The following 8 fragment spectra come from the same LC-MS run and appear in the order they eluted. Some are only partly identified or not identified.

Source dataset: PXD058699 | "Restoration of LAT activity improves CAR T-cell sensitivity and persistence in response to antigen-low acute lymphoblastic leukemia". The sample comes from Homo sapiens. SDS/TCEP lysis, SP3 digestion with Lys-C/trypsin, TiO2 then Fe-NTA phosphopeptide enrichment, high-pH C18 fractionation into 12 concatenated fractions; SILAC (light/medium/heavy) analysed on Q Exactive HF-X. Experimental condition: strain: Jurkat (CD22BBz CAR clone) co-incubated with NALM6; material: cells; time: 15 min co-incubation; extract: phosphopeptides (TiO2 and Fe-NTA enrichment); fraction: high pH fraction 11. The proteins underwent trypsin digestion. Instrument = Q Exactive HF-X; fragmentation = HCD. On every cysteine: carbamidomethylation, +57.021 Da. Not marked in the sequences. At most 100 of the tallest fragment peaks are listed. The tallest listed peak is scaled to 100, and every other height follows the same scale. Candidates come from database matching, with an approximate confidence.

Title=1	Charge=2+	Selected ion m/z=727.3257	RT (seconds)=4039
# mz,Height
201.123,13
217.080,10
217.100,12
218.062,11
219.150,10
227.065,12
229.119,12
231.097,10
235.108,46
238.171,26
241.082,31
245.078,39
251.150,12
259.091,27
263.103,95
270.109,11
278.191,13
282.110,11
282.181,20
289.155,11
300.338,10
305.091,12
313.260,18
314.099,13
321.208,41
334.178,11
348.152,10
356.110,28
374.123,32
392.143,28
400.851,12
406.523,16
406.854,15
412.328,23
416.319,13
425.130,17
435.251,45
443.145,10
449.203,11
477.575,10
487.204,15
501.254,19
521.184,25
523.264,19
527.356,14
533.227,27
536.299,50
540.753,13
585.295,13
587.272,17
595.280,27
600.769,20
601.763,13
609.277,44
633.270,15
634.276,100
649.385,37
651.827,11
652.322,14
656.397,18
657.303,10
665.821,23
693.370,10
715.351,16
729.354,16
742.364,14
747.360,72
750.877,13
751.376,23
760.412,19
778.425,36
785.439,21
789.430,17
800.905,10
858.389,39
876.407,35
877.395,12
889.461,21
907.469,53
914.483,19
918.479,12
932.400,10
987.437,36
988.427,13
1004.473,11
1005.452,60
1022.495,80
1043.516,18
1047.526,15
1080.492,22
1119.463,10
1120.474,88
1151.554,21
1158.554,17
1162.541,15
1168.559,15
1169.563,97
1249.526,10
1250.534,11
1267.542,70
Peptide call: SVFDEELTNT(ph)SK(+4)
Probability: 55%
Alternative assignments: SVFDEELTNTS(ph)K(+4), 40%
Protein match: Probable ATP-dependent RNA helicase DDX27 (DDX27, Q96GQ7)
Peak labels for the first candidate:
| m/z | ion |
|---|---|
| 217.080 | internal DE-CO |
| 227.065 | internal DE-H2O |
| 231.097 | internal EE-CO |
| 235.108 | internal FD-CO |
| 238.171 | y2+ |
| 241.082 | internal EE-H2O |
| 245.078 | internal DE |
| 259.091 | internal EE |
| 263.103 | internal FD |
| 321.208 | y3-H3PO4+ |
| 334.178 | b3+ |
| 356.110 | internal DEE-H2O |
| 374.123 | internal DEE |
| 392.143 | internal FDE |
| 435.251 | y4-H3PO4+ |
| 449.203 | b4+ |
| 487.204 | internal DEEL |
| 533.227 | y4+ |
| 536.299 | y5-H3PO4+ |
| 585.295 | y10-H3PO4++ |
| 634.276 | y5+ |
| 649.385 | y6-H3PO4+ |
| 729.354 | y6-H2O+ |
| 747.360 | y6+ |
| 778.425 | y7-H3PO4+ |
| 858.389 | y7-H2O+ |
| 876.407 | y7+ |
| 907.469 | y8-H3PO4+ |
| 987.437 | y8-H2O+ |
| 988.427 | y8-NH3+ |
| 1005.452 | y8+ |
| 1022.495 | y9-H3PO4+ |
| 1120.474 | y9+ |
| 1169.563 | y10-H3PO4+ |
| 1249.526 | y10-H2O+ |
| 1250.534 | y10-NH3+ |
| 1267.542 | y10+ |

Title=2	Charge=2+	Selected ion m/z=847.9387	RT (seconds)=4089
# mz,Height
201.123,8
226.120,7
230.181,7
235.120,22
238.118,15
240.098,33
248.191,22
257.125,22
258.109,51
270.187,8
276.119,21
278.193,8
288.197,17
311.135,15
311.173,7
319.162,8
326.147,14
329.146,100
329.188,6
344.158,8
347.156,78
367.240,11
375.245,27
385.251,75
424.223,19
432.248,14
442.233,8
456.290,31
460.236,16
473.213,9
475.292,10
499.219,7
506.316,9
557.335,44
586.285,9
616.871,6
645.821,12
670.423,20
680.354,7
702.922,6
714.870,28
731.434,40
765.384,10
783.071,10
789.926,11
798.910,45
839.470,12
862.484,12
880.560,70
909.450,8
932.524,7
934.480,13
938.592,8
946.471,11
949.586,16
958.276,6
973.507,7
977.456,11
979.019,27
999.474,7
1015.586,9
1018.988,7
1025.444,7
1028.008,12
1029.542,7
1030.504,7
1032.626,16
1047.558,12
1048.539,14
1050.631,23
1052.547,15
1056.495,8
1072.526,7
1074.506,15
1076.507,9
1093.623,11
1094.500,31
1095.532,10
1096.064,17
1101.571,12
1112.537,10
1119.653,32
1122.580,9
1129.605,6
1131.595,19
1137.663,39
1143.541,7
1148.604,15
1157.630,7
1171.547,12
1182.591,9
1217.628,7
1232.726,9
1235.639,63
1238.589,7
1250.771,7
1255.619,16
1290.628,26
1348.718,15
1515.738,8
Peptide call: SSTAISTS(ph)PLLTAPHK(+4)
Probability: 99%
Elemental formula: C70H116[2H]4N19O27P; Mass error: +2.3 ppm; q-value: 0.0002; Protein match: Cyclic AMP-responsive element-binding protein 3-like protein 1 (CREB3L1, Q96BA8)
Peak labels:
| m/z | ion |
|---|---|
| 201.123 | internal IS |
| 235.120 | internal PH |
| 258.109 | b3-H2O+ |
| 270.187 | y2-H2O+ |
| 276.119 | b3+ |
| 288.197 | y2+ |
| 319.162 | a4+ |
| 329.146 | b4-H2O+ |
| 347.156 | b4+ |
| 367.240 | y3-H2O+ |
| 385.251 | y3+ |
| 432.248 | a5+ |
| 442.233 | b5-H2O+ |
| 456.290 | y4+ |
| 460.236 | b5+ |
| 475.292 | y9-H3PO4++ |
| 557.335 | y5+ |
| 670.423 | y6+ |
| 880.560 | y8+ |
| 949.586 | y9-H3PO4+ |
| 1025.444 | b10+ |
| 1029.542 | y9-H2O+ |
| 1047.558 | y9+ |
| 1050.631 | y10-H3PO4+ |
| 1137.663 | y11-H3PO4+ |
| 1148.604 | y10+ |
| 1217.628 | y11-H2O+ |
| 1235.639 | y11+ |
| 1348.718 | y12+ |

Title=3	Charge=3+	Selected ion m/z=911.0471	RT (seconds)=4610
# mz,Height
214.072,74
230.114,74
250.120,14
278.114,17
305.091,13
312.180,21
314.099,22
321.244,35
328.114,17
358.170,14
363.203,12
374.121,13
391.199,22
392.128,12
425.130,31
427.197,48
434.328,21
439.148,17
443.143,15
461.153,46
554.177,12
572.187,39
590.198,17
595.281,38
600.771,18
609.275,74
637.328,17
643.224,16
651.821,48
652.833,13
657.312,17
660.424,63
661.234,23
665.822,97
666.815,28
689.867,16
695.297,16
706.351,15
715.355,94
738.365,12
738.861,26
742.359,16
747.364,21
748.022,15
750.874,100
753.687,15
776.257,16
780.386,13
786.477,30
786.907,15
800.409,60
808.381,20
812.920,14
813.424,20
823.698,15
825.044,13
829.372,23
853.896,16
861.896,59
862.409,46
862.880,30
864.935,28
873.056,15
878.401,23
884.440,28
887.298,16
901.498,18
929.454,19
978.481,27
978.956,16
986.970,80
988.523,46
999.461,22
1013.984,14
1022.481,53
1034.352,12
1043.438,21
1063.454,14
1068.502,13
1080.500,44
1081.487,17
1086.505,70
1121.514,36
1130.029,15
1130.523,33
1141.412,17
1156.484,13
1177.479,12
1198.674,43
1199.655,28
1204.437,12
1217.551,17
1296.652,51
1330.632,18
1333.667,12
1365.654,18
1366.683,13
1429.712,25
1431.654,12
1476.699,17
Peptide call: CGSGPVHISGQHLVAVEEDAES(ph)EDE
Probability: 99%
Elemental formula: C108H168N31O48PS; Mass error: +2.9 ppm; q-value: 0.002; Protein match: Nucleophosmin (NPM1, P06748)
Peak labels:
| m/z | ion |
|---|---|
| 305.091 | b3+ |
| 374.121 | y3-H2O+ |
| 392.128 | y3+ |
| 461.153 | y4-H3PO4+ |
| 590.198 | y5-H3PO4+ |
| 600.771 | b12-NH3++ |
| 609.275 | b12++ |
| 657.312 | b13-NH3++ |
| 661.234 | y6-H3PO4+ |
| 665.822 | b13++ |
| 695.297 | b7+ |
| 706.351 | b14-H2O++ |
| 715.355 | b14++ |
| 742.359 | b15-NH3++ |
| 750.874 | b15++ |
| 776.257 | y7-H3PO4+ |
| 780.386 | a8+ |
| 800.409 | b16++ |
| 808.381 | b8+ |
| 864.935 | b17++ |
| 878.401 | prec-H3PO4+++ |
| 929.454 | b18++ |
| 986.970 | b19++ |
| 1013.984 | b20-NH3++ |
| 1022.481 | b20++ |
| 1034.352 | y9-H3PO4+ |
| 1063.454 | b11-NH3+ |
| 1080.500 | b11+ |
| 1121.514 | b22-H3PO4++ |
| 1204.437 | y11-H3PO4+ |
| 1217.551 | b12+ |
| 1330.632 | b13+ |
| 1429.712 | b14+ |

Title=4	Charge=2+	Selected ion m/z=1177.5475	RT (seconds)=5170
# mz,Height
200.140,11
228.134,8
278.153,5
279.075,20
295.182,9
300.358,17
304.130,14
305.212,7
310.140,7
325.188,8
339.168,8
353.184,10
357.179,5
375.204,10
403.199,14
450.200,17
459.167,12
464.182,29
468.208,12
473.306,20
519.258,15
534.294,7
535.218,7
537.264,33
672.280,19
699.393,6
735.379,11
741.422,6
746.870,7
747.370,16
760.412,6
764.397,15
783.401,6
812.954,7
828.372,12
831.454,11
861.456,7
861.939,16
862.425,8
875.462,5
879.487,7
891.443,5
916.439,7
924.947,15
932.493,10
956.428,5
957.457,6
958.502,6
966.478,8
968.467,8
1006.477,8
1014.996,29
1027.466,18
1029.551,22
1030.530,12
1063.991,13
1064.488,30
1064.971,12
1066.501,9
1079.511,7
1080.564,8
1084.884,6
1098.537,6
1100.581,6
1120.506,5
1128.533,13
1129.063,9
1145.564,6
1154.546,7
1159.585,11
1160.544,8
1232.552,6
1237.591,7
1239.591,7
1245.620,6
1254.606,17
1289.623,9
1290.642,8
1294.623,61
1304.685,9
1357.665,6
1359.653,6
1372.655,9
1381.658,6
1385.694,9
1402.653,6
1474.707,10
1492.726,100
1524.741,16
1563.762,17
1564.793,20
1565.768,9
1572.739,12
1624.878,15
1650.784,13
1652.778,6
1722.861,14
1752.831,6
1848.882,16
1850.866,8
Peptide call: NLPT(ph)PTSAPTPGLAQGVHAPSTC
Probability: 98%
Elemental formula: C97H157N28O36PS; Mass error: +1.3 ppm; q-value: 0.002; Protein match: WD repeat-containing protein 62 (WDR62, O43379)
Peak labels:
| m/z | ion |
|---|---|
| 200.140 | a2+ |
| 228.134 | b2+ |
| 325.188 | b3+ |
| 353.184 | internal PTPG |
| 357.179 | internal PTSA |
| 464.182 | y4+ |
| 535.218 | y5+ |
| 672.280 | y6+ |
| 746.870 | y15++ |
| 764.397 | b8-H3PO4+ |
| 828.372 | y8+ |
| 861.456 | b9-H3PO4+ |
| 916.439 | y19-NH3++ |
| 924.947 | y19++ |
| 956.428 | y9+ |
| 966.478 | y20-H3PO4++ |
| 1014.996 | y21-H3PO4++ |
| 1027.466 | y10+ |
| 1063.991 | y21++ |
| 1064.488 | y21++ isotope |
| 1079.511 | b22-H2O++ |
| 1294.623 | y13+ |
| 1381.658 | b14-NH3+ |
| 1474.707 | y15-H2O+ |
| 1492.726 | y15+ |
| 1563.762 | y16+ |
| 1650.784 | y17+ |
| 1848.882 | y19+ |

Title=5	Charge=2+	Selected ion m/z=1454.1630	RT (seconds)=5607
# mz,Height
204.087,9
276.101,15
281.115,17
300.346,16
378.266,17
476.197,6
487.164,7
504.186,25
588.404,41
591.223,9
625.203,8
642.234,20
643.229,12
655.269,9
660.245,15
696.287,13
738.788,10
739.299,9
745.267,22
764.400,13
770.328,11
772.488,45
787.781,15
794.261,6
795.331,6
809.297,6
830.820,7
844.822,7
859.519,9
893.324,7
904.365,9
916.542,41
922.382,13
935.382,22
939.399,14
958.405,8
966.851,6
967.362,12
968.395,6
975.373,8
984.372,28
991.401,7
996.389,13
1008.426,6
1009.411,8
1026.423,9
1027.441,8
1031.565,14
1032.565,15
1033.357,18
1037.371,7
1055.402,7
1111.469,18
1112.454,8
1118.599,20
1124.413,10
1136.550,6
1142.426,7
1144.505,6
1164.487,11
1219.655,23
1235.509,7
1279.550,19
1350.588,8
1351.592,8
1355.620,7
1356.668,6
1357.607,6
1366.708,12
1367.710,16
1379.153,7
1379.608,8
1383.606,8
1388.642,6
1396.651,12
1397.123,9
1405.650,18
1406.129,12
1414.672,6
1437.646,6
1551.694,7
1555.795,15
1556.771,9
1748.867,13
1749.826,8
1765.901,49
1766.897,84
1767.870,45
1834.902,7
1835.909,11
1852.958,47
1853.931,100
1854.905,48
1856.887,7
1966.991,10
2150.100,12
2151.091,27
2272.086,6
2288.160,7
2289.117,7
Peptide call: M(ox)QNNSS(ph)PSISPNTSFTSDGSPSPLGGIK(+4)
Probability: 95%
Elemental formula: C117H184[2H]4N33O49PS; Mass error: +5.9 ppm; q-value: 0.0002; Protein match: 5'-3' exoribonuclease 2 (XRN2, Q9H0D6)
Peak labels:
| m/z | ion |
|---|---|
| 276.101 | b2+ |
| 378.266 | y4+ |
| 476.197 | a4+ |
| 487.164 | b4-NH3+ |
| 504.186 | b4+ |
| 588.404 | y6+ |
| 591.223 | b5+ |
| 660.245 | b6-H3PO4+ |
| 772.488 | y8+ |
| 859.519 | y9+ |
| 916.542 | y10+ |
| 1031.565 | y11+ |
| 1032.565 | y11+ isotope |
| 1037.371 | b9-H2O+ |
| 1055.402 | b9+ |
| 1118.599 | y12+ |
| 1124.413 | b10-H2O+ |
| 1142.426 | b10+ |
| 1219.655 | y13+ |
| 1366.708 | y14+ |
| 1367.710 | y14+ isotope |
| 1748.867 | y18-NH3+ |
| 1765.901 | y18+ |
| 1766.897 | y18+ isotope |
| 1834.902 | y19-H2O+ |
| 1835.909 | y19-NH3+ |
| 1852.958 | y19+ |
| 2150.100 | y22+ |
| 2151.091 | y22+ isotope |

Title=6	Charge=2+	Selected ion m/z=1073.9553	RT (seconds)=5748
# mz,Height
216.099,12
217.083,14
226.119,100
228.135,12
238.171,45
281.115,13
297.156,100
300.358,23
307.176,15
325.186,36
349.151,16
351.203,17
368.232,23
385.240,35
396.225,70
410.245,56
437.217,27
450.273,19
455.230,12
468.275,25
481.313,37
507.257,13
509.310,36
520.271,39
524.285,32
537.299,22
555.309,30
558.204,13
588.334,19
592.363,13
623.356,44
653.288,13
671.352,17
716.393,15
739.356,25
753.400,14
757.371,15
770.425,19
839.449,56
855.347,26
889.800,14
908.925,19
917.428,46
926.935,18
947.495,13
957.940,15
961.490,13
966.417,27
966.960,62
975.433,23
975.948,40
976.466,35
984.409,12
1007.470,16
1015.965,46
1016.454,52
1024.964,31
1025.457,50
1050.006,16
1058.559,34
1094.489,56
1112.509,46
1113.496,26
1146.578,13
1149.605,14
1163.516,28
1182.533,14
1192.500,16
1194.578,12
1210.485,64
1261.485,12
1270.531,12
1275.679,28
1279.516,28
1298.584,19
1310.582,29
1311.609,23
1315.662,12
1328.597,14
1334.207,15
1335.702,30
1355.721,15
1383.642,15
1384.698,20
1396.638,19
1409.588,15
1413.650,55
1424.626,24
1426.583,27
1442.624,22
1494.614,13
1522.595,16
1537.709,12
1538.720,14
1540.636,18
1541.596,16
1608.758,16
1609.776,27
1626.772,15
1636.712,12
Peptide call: VPQALNFS(ph)PEESDST(ph)FSK(+4)
Probability: 60%
Alternative assignments: VPQALNFS(ph)PEESDS(ph)TFSK(+4), 35%
Protein match: G2 and S phase-expressed protein 1 (GTSE1, Q9NYZ3)
Peak labels for the first candidate:
| m/z | ion |
|---|---|
| 238.171 | y2+ |
| 297.156 | internal PQA |
| 307.176 | b3-H2O+ |
| 325.186 | b3+ |
| 368.232 | a4+ |
| 385.240 | y3+ |
| 396.225 | b4+ |
| 468.275 | y4-H3PO4+ |
| 481.313 | a5+ |
| 509.310 | b5+ |
| 524.285 | internal PQALN |
| 555.309 | y5-H3PO4+ |
| 558.204 | internal PEESD |
| 623.356 | b6+ |
| 653.288 | y5+ |
| 671.352 | internal PQALNF |
| 753.400 | b7-NH3+ |
| 757.371 | y7-H3PO4+ |
| 770.425 | b7+ |
| 839.449 | b8-H3PO4+ |
| 855.347 | y7+ |
| 975.433 | y17-H3PO4++ |
| 1024.964 | prec-H3PO4++ |
| 1025.457 | prec-H3PO4++ isotope |
| 1112.509 | y10-H3PO4+ |
| 1163.516 | b10+ |
| 1194.578 | b11-H3PO4+ |
| 1210.485 | y10+ |
| 1279.516 | y11-H3PO4+ |
| 1396.638 | b13-H3PO4+ |
| 1426.583 | y12-H3PO4+ |
| 1494.614 | b13+ |

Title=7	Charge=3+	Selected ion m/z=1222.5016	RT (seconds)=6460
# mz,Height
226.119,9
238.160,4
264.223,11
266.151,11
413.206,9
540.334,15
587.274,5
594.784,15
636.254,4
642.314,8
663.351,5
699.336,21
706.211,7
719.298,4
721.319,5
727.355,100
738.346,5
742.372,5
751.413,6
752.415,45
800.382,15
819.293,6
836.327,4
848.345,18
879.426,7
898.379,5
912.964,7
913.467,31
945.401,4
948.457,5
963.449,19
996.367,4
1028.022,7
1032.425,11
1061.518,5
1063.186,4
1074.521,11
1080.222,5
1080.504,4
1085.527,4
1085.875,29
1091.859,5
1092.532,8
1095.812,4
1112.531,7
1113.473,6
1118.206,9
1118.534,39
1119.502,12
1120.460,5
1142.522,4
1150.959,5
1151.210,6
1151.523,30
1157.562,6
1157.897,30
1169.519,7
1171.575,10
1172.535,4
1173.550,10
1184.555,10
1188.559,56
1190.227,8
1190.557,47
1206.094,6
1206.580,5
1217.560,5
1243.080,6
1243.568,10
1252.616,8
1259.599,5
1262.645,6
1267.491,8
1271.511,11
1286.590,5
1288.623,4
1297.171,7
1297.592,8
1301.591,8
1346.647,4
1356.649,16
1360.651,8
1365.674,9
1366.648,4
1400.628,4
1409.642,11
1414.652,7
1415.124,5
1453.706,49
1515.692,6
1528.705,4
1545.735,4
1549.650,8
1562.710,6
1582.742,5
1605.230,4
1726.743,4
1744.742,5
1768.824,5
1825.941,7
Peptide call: QAS(ph)TGS(ph)ELCSPSPGSGSFGEEPPAPQYTGPFCGR(+6)
Probability: 25%
Alternative assignments: QAST(ph)GS(ph)ELCSPSPGSGSFGEEPPAPQYTGPFCGR(+6), 10%; QAS(ph)TGSELCS(ph)PSPGSGSFGEEPPAPQYTGPFCGR(+6), 10%; QASTGS(ph)ELCS(ph)PSPGSGSFGEEPPAPQYTGPFCGR(+6), 10%; something unlisted, 45%
Peak labels for the first candidate:
| m/z | ion |
|---|---|
| 238.160 | y2+ |
| 266.151 | internal PPA |
| 594.784 | y10++ |
| 642.314 | y5+ |
| 699.336 | y6+ |
| 727.355 | y13++ |
| 800.382 | y7+ |
| 836.327 | b8-H3PO4+ |
| 963.449 | y8+ |
| 1142.522 | y22-NH3++ |
| 1188.559 | y10+ |
| 1243.080 | y24++ |
| 1259.599 | y11+ |
| 1286.590 | y25++ |
| 1356.649 | y12+ |
| 1453.706 | y13+ |
| 1582.742 | y14+ |
| 1768.824 | y16+ |

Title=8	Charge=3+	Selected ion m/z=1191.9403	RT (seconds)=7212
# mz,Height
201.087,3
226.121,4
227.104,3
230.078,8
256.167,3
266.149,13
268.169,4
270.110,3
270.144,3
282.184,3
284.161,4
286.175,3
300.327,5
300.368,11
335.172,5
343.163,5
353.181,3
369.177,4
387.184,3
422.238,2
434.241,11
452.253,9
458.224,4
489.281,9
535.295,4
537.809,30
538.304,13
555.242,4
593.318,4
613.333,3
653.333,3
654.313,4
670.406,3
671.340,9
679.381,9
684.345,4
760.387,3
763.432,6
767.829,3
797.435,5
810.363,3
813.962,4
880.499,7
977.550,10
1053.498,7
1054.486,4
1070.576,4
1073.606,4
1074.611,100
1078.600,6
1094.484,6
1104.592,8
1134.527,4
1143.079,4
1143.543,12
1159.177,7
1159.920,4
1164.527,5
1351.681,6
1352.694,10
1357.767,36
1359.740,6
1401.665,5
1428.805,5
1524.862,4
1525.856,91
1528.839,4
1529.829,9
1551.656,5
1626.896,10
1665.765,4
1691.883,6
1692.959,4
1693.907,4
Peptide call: AESVANVNANT(ph)PSSELVALTPAPSVPPPTLAMVSR(+6)
Probability: 35%
Alternative assignments: AESVANVNANTPS(ph)SELVALTPAPSVPPPTLAMVSR(+6), 30%; AESVANVNANTPSS(ph)ELVALTPAPSVPPPTLAMVSR(+6), 25%
Protein match: Polyhomeotic-like protein 1 (PHC1, P78364)
Peak labels for the first candidate:
| m/z | ion |
|---|---|
| 201.087 | b2+ |
| 266.149 | internal PAP |
| 268.169 | y2+ |
| 270.110 | b3-H2O+ |
| 270.144 | internal TPA |
| 284.161 | internal PSV |
| 286.175 | internal ALT |
| 353.181 | internal PAPS |
| 369.177 | b4-H2O+ |
| 387.184 | b4+ |
| 452.253 | internal PAPSV |
| 458.224 | b5+ |
| 489.281 | y9++ |
| 537.809 | y10++ |
| 555.242 | b6-NH3+ |
| 653.333 | b7-H2O+ |
| 654.313 | b7-NH3+ |
| 671.340 | b7+ |
| 679.381 | y13++ |
| 763.432 | y15++ |
| 813.962 | y16++ |
| 880.499 | y8+ |
| 977.550 | y9+ |
| 1053.498 | b11-H3PO4+ |
| 1074.611 | y10+ |
| 1357.767 | y13+ |
| 1428.805 | y14+ |
| 1525.856 | y15+ |
| 1551.656 | b15+ |
| 1626.896 | y16+ |